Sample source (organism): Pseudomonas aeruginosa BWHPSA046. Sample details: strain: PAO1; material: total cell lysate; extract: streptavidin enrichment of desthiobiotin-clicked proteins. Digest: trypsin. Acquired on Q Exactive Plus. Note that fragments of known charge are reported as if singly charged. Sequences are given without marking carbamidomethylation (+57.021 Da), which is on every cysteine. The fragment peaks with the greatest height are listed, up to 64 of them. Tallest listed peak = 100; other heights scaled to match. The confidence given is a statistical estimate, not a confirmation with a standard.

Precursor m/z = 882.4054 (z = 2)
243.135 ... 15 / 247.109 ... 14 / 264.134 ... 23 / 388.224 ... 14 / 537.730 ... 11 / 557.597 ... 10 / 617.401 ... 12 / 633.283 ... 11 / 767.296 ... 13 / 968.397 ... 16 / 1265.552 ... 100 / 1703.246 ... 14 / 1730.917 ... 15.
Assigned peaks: 968.397 y(8), 1265.552 y(11) +PTV, 633.283 y(11)^2, 243.135 b(2) +IE
Candidate peptides:
1. IEAGQPTVCSETCVGR: tentative
Precursor neutral mass: 1762.796 Da